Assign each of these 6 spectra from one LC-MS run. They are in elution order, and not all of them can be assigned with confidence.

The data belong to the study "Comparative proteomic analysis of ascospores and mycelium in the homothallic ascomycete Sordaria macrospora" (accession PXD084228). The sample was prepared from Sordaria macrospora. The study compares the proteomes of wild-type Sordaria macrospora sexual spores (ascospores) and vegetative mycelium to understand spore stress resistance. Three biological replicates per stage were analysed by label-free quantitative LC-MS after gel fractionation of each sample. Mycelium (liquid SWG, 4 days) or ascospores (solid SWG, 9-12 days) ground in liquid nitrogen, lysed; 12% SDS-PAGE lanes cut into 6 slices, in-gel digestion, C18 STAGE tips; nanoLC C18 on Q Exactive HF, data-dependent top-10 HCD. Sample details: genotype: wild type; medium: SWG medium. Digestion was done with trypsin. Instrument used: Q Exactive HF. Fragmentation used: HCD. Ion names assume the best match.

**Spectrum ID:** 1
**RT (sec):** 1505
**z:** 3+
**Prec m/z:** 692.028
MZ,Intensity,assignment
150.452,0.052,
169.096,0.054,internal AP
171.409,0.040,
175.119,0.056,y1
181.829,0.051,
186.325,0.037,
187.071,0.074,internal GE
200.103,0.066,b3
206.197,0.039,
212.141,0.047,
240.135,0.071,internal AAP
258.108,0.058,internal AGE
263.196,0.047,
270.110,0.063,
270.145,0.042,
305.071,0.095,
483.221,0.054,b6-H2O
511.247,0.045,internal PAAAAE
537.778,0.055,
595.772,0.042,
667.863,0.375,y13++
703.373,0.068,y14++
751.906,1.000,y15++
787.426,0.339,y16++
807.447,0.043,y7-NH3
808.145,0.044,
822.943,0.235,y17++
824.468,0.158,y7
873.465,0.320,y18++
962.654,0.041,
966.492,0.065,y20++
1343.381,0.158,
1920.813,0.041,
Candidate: AAGETAAPAPAAAAEPVAERPR
Est. probability: 0.90
Other contenders: nothing close
From protein: Eukaryotic translation initiation factor 3 subunit A (TIF32, A0A8S8ZVP5) | Protein's organism: Sordaria macrospora | Measured neutral mass: 2073.062 Da | Order not fixed by the main ion series: P10-E15, P16-P21

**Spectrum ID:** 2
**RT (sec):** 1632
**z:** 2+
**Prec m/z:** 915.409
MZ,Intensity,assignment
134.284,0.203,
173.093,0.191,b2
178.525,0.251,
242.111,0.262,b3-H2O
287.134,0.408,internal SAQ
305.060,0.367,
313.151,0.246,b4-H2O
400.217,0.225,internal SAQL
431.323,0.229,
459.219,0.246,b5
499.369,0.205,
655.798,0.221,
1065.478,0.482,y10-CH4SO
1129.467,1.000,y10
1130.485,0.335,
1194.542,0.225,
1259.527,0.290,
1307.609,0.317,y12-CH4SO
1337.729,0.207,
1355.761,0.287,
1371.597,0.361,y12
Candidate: TASAQLEGGVNM[+15.9949]ESYEK
Est. probability: 0.60
Other contenders: another sequence or form, 0.40
Measured neutral mass: 1828.803 Da

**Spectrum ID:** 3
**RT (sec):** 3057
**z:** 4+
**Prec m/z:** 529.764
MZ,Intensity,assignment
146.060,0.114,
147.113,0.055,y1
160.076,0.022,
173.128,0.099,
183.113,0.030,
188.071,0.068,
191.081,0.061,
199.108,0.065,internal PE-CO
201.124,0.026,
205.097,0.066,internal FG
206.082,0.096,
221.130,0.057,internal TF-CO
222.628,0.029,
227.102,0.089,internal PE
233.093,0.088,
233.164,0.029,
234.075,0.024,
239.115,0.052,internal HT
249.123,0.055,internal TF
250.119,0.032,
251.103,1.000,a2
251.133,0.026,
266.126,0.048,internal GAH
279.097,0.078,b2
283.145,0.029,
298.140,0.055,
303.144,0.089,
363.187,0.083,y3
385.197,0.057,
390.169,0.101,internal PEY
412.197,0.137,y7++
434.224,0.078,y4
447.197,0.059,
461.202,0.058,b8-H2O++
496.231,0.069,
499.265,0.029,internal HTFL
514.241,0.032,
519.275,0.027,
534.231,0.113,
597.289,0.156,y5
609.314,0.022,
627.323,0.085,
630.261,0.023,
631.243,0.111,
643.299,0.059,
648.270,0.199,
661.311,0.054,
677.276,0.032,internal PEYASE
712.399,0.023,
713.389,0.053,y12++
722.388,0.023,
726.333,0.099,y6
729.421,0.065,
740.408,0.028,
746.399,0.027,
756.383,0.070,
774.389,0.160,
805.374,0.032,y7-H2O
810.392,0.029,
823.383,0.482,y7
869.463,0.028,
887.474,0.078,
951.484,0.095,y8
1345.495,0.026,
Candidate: DYFGAHTFLIKPEYASEK
Est. probability: 0.99
Other contenders: nothing close
From protein: 6-phosphogluconate dehydrogenase, decarboxylating (SMACR_02832, A0A8S9A005) | Protein's organism: Sordaria macrospora | Measured neutral mass: 2115.027 Da | Order not fixed by the main ion series: D1-Y2, F3-H6, T7-I10, S16-E17

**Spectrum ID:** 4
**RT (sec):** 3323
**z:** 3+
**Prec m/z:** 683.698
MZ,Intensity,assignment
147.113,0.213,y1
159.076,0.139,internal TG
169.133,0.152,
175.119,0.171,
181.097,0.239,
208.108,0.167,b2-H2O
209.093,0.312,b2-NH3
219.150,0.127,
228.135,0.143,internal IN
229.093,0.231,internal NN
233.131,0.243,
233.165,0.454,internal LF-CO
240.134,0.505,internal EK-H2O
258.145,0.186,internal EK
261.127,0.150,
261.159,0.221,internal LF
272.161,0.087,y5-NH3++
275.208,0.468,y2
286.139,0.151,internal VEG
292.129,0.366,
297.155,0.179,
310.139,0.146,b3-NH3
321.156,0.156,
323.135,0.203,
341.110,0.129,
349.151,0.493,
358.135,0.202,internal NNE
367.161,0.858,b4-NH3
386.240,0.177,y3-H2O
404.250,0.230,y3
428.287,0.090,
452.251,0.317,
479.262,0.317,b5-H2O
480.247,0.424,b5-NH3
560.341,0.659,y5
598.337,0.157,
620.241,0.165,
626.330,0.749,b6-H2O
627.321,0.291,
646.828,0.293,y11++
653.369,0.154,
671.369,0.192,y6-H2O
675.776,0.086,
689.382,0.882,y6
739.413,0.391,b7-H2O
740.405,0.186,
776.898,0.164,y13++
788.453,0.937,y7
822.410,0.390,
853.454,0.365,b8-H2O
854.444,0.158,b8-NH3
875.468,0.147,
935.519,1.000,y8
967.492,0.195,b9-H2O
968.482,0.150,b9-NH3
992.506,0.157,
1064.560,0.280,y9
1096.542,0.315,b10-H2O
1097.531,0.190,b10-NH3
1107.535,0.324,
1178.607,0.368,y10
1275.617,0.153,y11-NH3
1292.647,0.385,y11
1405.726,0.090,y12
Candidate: QPTGLFINNEFVEGVEKK
Est. probability: 0.99
Other contenders: nothing close
From protein: Aldehyde dehydrogenase (SMACR_08869, A0A8S8ZEQ2) | Protein's organism: Sordaria macrospora | Measured neutral mass: 2048.072 Da | Order not fixed by the main ion series: Q1-L5, G14-V15

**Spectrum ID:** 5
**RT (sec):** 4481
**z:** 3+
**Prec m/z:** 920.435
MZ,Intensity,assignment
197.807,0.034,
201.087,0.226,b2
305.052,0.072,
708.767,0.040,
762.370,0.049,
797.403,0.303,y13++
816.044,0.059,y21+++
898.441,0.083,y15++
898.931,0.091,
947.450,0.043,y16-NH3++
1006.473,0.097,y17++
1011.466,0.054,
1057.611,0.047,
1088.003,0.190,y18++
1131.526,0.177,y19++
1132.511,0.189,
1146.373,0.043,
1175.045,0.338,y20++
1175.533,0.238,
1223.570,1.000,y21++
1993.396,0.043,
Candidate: EAIPSSYTDSDVRDYLWNTLNSGR
Est. probability: 0.90
Other contenders: nothing close
From protein: Citrate synthase (SMACR_05990, A0A8S8ZT26) | Protein's organism: Sordaria macrospora | Measured neutral mass: 2758.283 Da | Order not fixed by the main ion series: E1-A2, T8-D9, S10-D11, V12-R24

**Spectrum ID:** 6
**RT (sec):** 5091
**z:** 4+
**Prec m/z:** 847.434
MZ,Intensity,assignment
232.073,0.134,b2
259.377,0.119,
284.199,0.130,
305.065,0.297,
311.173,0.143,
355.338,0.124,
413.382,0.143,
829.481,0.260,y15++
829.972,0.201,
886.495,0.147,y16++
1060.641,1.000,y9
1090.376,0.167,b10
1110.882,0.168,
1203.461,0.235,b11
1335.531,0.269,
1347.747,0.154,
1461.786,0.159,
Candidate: AC[+57.0215]AESC[+57.0215]PEANILVISNPVNSTVPIVSEIFKK
Est. probability: 0.60
Other contenders: another sequence or form, 0.40
Measured neutral mass: 3385.707 Da